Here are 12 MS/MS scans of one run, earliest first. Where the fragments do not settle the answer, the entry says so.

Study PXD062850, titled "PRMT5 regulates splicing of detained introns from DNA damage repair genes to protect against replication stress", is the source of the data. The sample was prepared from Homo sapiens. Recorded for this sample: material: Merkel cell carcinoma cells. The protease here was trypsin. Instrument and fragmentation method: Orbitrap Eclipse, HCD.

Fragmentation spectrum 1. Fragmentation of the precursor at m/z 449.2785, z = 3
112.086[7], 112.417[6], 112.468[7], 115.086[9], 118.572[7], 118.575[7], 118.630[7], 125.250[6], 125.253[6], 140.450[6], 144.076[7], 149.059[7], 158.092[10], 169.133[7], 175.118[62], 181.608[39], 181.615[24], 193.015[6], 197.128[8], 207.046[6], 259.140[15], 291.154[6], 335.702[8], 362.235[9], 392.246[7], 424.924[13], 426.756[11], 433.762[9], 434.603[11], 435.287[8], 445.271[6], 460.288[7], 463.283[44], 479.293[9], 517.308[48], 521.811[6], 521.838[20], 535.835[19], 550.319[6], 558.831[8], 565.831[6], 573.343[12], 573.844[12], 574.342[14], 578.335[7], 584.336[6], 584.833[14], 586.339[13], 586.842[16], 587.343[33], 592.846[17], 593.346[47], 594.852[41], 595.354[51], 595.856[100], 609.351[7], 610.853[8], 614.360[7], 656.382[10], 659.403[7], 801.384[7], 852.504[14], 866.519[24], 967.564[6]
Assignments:
175.118	y1
460.288	y4
517.308	y5
362.235	b1
463.283	b2
659.403	b4
479.293	b7++
535.835	b8++
158.092	y1-NH3
259.140	y2-NH3
335.702	y6-NH3++
866.519	y8-NH3
433.762	y8-NH3++
967.564	y9-NH3
445.271	b2-H2O
435.287	a2
112.086	R-NH3 immonium
Likeliest peptide: (tmtpro)-GTPVR(me)GAITR
Reliability: more likely than not

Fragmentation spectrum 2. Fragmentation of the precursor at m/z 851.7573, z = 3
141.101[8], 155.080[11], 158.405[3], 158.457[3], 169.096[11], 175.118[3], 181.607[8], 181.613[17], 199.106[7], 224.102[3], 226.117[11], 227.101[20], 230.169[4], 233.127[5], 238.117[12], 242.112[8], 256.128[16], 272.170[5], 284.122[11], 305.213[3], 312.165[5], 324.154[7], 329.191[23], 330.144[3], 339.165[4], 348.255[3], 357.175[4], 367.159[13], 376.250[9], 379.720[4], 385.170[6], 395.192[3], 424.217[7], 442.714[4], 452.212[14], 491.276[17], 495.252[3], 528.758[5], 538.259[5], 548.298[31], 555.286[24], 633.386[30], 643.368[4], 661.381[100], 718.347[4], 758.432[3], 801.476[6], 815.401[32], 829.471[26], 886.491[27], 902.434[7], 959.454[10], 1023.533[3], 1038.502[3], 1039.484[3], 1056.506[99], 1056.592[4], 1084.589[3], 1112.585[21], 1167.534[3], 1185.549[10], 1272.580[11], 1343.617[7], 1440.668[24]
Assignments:
175.118	y1
272.170	y2
329.191	y3
555.286	y5
718.347	y6
815.401	y7
902.434	y8
959.454	y9
1056.506	y10
528.758	y10++
1185.549	y11
1272.580	y12
1343.617	y13
1440.668	y14
376.250	b1
491.276	b2
548.298	b3
661.381	b4
758.432	b5
829.471	b6
886.491	b7
1112.585	b9
312.165	y3-NH3
538.259	y5-NH3
442.714	y8-H2O++
1038.502	y10-H2O
1039.484	y10-NH3
1167.534	y11-H2O
643.368	b4-H2O
348.255	a1
633.386	a4
801.476	a6
1084.589	a9
141.101	int PA-CO
155.080	int GP
169.096	int PA
199.106	int PE-CO
224.102	int PGS-H2O
226.117	int PAG
227.101	int PE
238.117	int PAS-H2O
242.112	int PGS
256.128	int PAS
284.122	int GPE
324.154	int PEP
339.165	int PGSP
385.170	int EPAS
395.192	int PEPA
452.212	int PAGPE
305.213	tag ion
Likeliest peptide: (tmtpro)-AN(deam)GLPAGPEPASEPGSPYPEGPR as its M+1 isotope
Reliability: highly likely
Modified residues: a TMTpro tag on the N-terminus and deamidation on N2; Intensity explained: 90%; Protein match: Pleckstrin homology domain-containing family A member 6 (PLEKHA6, Q9Y2H5); Order not fixed by the main ion series: P8-E9, P19-E20

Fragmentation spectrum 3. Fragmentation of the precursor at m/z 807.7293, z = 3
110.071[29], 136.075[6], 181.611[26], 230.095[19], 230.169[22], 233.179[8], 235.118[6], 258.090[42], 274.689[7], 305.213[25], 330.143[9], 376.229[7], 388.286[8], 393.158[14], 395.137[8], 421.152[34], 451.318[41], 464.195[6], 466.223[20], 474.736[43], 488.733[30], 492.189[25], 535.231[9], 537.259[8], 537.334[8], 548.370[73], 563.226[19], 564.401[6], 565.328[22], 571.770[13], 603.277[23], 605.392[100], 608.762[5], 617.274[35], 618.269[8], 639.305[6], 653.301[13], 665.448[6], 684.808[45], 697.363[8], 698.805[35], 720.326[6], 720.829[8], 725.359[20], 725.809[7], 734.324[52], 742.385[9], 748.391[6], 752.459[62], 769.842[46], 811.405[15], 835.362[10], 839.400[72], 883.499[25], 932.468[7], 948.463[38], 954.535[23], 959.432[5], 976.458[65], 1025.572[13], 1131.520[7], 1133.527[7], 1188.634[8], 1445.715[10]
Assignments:
451.318	y1
548.370	y2
274.689	y2++
605.392	y3
752.459	y4
883.499	y5
954.535	y6
1025.572	y7
1188.634	y8
1445.715	y10
565.328	b2
725.359	b3
839.400	b4
976.458	b5
488.733	b5++
537.259	b6++
617.274	b7++
698.805	b8++
734.324	b9++
769.842	b10++
835.362	b11++
959.432	b5-NH3
608.762	b7-NH3++
725.809	b9-NH3++
537.334	a2
697.363	a3
811.405	a4
948.463	a5
230.095	int PC(cam)-CO
235.118	int HP
258.090	int PC(cam)
395.137	int C(cam)YA
421.152	int PC(cam)Y
492.189	int PC(cam)YA
563.226	int PC(cam)YAA
110.071	H immonium
136.075	Y immonium
305.213	tag ion
Likeliest peptide: (tmtpro)-PYC(cam)NHPC(cam)YAAMFGPK(tmtpro)
Reliability: almost certain
Modified residues: a TMTpro tag on the N-terminus, carbamidomethylation on C3, carbamidomethylation on C7 and a TMTpro tag on K15; Intensity explained: 76%; Protein match: Cysteine-rich protein 1 (CRIP1, P50238); Order not fixed by the main ion series: P1-Y2

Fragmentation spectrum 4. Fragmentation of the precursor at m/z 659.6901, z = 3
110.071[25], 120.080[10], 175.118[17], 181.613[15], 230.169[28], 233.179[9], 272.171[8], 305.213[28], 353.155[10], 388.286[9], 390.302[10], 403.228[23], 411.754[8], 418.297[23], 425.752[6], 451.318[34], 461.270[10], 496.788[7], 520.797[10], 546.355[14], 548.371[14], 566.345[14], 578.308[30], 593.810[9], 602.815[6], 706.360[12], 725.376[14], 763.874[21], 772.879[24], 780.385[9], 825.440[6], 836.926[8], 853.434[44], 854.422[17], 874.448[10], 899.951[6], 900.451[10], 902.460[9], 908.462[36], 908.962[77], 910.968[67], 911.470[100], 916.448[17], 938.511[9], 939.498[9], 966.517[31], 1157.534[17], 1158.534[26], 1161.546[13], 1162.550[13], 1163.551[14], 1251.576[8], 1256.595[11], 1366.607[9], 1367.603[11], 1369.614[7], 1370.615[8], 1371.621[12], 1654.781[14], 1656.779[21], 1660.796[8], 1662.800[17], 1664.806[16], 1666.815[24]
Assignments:
451.318	y1
566.345	y2
780.385	y10++
418.297	b1
546.355	b2
390.302	a1
305.213	tag ion
Likeliest peptide: (tmtpro)-LQIQC(cam)VVEDDK(tmtpro) with a sodium ion in place of a proton (+21.982 Da) (unlocalised)
Reliability: less likely

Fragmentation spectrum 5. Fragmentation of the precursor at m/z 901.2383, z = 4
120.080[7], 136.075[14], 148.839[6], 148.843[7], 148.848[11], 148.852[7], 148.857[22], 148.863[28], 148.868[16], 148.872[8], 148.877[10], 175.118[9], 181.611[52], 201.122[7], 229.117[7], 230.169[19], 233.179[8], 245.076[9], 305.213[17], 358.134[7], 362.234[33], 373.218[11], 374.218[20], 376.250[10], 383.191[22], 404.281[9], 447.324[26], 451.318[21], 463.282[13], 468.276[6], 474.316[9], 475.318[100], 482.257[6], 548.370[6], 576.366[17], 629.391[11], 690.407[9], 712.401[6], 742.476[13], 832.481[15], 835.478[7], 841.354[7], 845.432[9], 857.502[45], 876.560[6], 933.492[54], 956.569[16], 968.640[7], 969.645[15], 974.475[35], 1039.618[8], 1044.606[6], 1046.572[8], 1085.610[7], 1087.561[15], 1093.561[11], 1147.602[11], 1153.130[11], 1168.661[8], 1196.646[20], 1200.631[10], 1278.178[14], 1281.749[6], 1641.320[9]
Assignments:
175.118	y1
373.218	y3
876.560	y5
1039.618	y6
1168.661	y7
1281.749	y8
1044.606	y12++
1153.130	y14++
1196.646	y15++
1278.178	y16++
376.250	b1
463.282	b2
576.366	b3
690.407	b4
933.492	b7
1046.572	b8
548.370	a3
358.134	int NGAD
136.075	Y immonium
305.213	tag ion
Likeliest peptide: (tmtpro)-ASLNGADIYSGC(cam)C(cam)TLK(tmtpro)IEYAK(tmtpro)PTR as its M+1 isotope
Reliability: almost certain
Modified residues: a TMTpro tag on the N-terminus, carbamidomethylation on C12, carbamidomethylation on C13, a TMTpro tag on K16 and a TMTpro tag on K21; Intensity explained: 26%; Protein match: Heterogeneous nuclear ribonucleoprotein L (HNRNPL, P14866); Order not fixed by the main ion series: G5-D7, G11-C12, C13-K16, A20-K21, P22-T23

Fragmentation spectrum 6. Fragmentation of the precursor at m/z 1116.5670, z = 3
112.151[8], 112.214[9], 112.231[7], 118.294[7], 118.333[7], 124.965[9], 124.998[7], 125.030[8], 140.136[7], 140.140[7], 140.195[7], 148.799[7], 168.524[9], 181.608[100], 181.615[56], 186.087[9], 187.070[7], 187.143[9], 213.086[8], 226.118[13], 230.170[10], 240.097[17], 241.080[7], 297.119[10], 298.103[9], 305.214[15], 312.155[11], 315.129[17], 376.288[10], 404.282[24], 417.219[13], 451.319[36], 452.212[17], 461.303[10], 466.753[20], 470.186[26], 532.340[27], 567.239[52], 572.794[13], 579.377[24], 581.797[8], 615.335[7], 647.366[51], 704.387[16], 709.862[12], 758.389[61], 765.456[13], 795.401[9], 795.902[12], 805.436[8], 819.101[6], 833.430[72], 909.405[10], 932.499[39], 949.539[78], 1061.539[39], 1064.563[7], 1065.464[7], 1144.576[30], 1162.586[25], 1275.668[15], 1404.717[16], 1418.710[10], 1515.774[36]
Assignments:
451.319	y1
579.377	y2
765.456	y3
949.539	y5
1064.563	y6
1418.710	y9
709.862	y9++
1515.774	y10
758.389	y10++
404.282	b1
461.303	b2
532.340	b3
647.366	b4
704.387	b5
833.430	b6
932.499	b7
1061.539	b8
1162.586	b9
1275.668	b10
1404.717	b11
1144.576	b9-H2O
376.288	a1
805.436	a6
186.087	int QG
187.070	int AN(deam)
213.086	int DP
226.118	int PQ
297.119	int EQG-H2O
315.129	int EQG
452.212	int PPQE
470.186	int PQED
567.239	int PPQED
305.214	tag ion
Likeliest peptide: (tmtpro)-VGAN(deam)GEVETLEQGELPPQEDPSWQK(tmtpro) as its M+1 isotope
Reliability: highly likely
Modified residues: a TMTpro tag on the N-terminus, deamidation on N4 and a TMTpro tag on K25; Intensity explained: 66%; Protein match: Transcriptional repressor CTCF (CTCF, P49711); Order not fixed by the main ion series: Q12-L15, P17-E19, P21-S22

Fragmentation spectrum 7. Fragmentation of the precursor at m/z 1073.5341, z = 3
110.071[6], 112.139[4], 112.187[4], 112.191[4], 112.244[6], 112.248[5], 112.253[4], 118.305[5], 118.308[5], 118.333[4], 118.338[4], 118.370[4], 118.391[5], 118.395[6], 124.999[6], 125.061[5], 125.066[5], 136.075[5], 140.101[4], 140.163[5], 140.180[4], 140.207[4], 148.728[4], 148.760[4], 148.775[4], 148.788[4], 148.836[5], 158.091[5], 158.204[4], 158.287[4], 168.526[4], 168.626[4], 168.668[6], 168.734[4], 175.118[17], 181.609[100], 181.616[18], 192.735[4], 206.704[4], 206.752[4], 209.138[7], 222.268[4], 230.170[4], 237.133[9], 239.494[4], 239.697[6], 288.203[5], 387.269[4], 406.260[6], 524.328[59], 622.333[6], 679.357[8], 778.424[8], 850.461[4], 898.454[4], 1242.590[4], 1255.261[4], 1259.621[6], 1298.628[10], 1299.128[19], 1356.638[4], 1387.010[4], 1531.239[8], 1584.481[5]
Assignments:
175.118	y1
288.203	y2
387.269	y3
524.328	y4
1259.621	y11
1298.628	y24++
406.260	b1
622.333	b3
679.357	b4
778.424	b5
898.454	b15++
158.091	y1-NH3
1242.590	y11-NH3
110.071	H immonium
136.075	Y immonium
1299.128	y24++ isotope
Likeliest peptide: (tmtpro)-TTDGVYEGVAIGGDRYPGSTFMDHVLR as its M+1 isotope
Reliability: highly likely
Modified residues: a TMTpro tag on the N-terminus; Intensity explained: 34%; Protein match: ATP-citrate synthase (ACLY, P53396); Order not fixed by the main ion series: T2-D3, Y6-R15, P17-D23

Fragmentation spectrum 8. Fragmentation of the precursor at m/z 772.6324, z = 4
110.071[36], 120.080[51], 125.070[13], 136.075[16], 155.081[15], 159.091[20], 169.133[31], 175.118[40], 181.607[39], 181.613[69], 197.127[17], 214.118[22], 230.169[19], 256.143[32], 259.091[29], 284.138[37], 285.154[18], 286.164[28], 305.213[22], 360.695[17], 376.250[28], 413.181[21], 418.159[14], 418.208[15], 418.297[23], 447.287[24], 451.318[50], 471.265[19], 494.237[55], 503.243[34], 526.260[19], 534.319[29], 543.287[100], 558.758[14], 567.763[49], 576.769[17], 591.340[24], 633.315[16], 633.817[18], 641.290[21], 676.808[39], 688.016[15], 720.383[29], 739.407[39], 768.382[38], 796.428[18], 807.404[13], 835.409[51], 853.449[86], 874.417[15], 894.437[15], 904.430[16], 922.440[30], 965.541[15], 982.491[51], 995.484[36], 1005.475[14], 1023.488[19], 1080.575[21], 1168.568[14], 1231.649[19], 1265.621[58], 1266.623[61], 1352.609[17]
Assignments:
175.118	y1
543.287	y5
739.407	y7
796.428	y8
853.449	y9
982.491	y10
1168.568	y11
1265.621	y12
633.315	y12++
376.250	b1
447.287	b2
534.319	b3
591.340	b4
720.383	b5
835.409	b6
922.440	b7
1023.488	b8
1352.609	b11
526.260	y5-NH3
904.430	b7-H2O
1005.475	b8-H2O
214.118	int AAA
285.154	int AAAA
413.181	int PWE
159.091	W immonium
305.213	tag ion
633.817	y12++ isotope
1266.623	y12 isotope
Likeliest peptide: (tmtpro)-AASGEDSTEEALAAAAAPWEGGPVPGVDR as its M+2 isotope
Reliability: almost certain
Modified residues: a TMTpro tag on the N-terminus; Intensity explained: 48%; Protein match: WASH complex subunit 2A (WASHC2A, Q641Q2); Order not fixed by the main ion series: E9-A11, L12-A17, P23-V24, P25-D28

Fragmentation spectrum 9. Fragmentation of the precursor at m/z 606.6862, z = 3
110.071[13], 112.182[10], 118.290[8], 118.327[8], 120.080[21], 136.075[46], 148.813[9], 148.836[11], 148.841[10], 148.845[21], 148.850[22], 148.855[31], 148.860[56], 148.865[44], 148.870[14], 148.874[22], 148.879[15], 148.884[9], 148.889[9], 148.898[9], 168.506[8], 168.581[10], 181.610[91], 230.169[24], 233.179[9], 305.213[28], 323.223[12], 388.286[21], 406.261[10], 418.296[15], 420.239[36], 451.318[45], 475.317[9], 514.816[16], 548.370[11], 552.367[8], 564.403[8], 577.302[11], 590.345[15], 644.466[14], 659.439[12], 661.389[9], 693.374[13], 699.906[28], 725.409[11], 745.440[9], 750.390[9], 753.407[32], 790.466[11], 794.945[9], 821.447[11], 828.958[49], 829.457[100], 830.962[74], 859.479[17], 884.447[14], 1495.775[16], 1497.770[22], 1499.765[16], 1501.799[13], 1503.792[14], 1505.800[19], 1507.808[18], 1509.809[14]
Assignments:
451.318	y1
552.367	y2
514.816	y6++
699.906	y9++
420.239	b1
305.213	tag ion
Likeliest peptide: (tmtpro)-DLQEVIELTK(tmtpro) with a sodium ion in place of a proton (+21.982 Da); the site is not settled
Reliability: about even

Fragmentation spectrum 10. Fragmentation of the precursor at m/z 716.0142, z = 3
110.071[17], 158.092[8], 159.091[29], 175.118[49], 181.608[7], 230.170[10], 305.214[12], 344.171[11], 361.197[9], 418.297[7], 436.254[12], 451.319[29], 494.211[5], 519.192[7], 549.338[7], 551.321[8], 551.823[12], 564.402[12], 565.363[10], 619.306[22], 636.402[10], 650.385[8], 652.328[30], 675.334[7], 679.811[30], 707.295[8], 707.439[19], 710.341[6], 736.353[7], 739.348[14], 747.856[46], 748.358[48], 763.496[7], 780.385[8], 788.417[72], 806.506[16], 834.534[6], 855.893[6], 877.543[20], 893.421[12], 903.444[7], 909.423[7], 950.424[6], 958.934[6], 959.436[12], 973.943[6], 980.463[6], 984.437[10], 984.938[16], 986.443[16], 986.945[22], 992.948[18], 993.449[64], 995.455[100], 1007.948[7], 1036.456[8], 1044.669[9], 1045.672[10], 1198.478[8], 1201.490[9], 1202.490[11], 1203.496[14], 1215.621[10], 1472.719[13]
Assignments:
175.118	y1
361.197	y2
675.334	y4
788.417	y5
619.306	y9++
747.856	y11++
855.893	y13++
436.254	b1
652.328	b3
780.385	b4
909.423	b5
980.463	b6
158.092	y1-NH3
344.171	y2-NH3
1036.456	y7-NH3
739.348	y11-NH3++
710.341	parent-NH3+++
159.091	W immonium
305.214	tag ion
748.358	y11++ isotope
Likeliest peptide: (tmtpro)-MTDQEAIQDLWQWR with a sodium ion in place of a proton (+21.982 Da) (unlocalised)
Reliability: highly likely
Protein match: Nucleophosmin (NPM1, P06748)

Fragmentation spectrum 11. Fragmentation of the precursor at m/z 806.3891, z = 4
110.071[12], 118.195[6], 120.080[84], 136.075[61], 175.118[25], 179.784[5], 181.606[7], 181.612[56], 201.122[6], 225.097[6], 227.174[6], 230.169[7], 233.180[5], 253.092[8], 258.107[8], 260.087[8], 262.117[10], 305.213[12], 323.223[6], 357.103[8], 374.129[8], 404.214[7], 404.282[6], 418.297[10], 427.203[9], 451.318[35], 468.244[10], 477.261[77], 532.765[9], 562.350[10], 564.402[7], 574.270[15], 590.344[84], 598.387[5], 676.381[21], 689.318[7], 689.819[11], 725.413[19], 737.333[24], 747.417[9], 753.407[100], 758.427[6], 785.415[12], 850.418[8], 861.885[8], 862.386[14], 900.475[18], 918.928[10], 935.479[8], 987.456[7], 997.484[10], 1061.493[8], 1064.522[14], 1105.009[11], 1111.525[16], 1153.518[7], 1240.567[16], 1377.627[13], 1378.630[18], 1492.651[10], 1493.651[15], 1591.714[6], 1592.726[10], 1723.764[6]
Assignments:
175.118	y1
427.203	y3
574.270	y4
737.333	y5
850.418	y6
997.484	y7
1111.525	y8
1240.567	y9
1377.627	y10
689.318	y10++
1492.651	y11
1591.714	y12
861.885	y13++
477.261	b2
590.344	b3
753.407	b4
900.475	b5
562.350	a3
725.413	a4
225.097	int DH-CO
227.174	int LL
253.092	int DH
260.087	int SGD
262.117	int FN
374.129	int NSGD
110.071	H immonium
120.080	F immonium
136.075	Y immonium
305.213	tag ion
689.819	y10++ isotope
862.386	y13++ isotope
1378.630	y10 isotope
1493.651	y11 isotope
1592.726	y12 isotope
Likeliest peptide: (tmtpro)-GDLYFNSGDLLMVDHENFIYFHDR as its M+1 isotope
Reliability: almost certain
Modified residues: a TMTpro tag on the N-terminus; Intensity explained: 70%; Protein match: Long-chain fatty acid transport protein 2 (SLC27A2, O14975); Order not fixed by the main ion series: G1-D2, N6-L11, H22-D23

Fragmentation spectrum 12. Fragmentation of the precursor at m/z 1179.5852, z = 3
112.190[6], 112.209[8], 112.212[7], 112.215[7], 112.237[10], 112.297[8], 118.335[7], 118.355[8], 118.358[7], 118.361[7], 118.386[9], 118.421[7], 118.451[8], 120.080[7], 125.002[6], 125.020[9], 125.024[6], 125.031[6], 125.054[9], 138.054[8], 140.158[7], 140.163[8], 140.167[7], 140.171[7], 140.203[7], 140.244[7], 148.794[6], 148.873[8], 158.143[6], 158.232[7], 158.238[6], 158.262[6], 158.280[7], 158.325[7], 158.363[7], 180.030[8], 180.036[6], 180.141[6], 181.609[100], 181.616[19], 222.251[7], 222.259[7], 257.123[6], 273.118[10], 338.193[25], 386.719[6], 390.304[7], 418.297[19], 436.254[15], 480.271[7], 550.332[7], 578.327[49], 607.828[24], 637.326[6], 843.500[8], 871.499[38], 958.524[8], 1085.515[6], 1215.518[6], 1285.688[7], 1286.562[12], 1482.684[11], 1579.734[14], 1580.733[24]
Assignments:
1215.518	y10
1286.562	y11
1482.684	y13
1579.734	y14
418.297	b1
578.327	b2
871.499	b5
958.524	b6
1285.688	b10
390.304	a1
550.332	a2
843.500	a5
257.123	int GQA
273.118	int SGQ
120.080	F immonium
1580.733	y14 isotope
Likeliest peptide: (tmtpro)-LC(cam)PPVSGQAAMDIVVNPPVAGEESFEQFSR as its M+1 isotope
Reliability: highly likely
Modified residues: a TMTpro tag on the N-terminus and carbamidomethylation on C2; Intensity explained: 32%; Protein match: Alanine aminotransferase 2 (GPT2, Q8TD30); Order not fixed by the main ion series: P3-V5, G7-A10, M11-N16, P18-V19, G21-R30